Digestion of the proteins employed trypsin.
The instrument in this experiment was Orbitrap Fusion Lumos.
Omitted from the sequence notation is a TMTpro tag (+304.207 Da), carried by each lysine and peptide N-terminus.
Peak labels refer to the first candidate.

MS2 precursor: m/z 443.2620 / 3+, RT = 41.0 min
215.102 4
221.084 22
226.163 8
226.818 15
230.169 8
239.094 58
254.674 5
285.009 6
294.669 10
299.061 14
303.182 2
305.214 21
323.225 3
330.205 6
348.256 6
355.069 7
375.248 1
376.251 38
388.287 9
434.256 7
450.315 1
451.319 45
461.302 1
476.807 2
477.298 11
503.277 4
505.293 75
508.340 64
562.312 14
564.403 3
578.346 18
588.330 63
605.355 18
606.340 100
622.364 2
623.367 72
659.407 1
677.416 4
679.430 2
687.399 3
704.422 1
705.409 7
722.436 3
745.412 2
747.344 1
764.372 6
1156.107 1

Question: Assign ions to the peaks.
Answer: y1 +K (451.319); y1^2 (226.163); y2 +G (508.340); y2^2 (254.674); y3 +D (623.367); y4 +V (722.436); b1 +A (376.251); b2 +E (505.293); b3 +T (606.340); b4 +V (705.409); y3-H2O (605.355); y3-H2O^2 (303.182); y4-H2O (704.422); b3-H2O (588.330); b4-H2O (687.399); a1 (348.256); a2 (477.298); a3 (578.346); a4 (677.416); int. VD (215.102); whole tag (305.214)

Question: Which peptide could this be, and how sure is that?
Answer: AETVDGK (99%)

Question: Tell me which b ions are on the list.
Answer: b1, b2, b3 and b4.

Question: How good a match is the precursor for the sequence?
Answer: The expected m/z is 443.2620, making the error +0.1 ppm.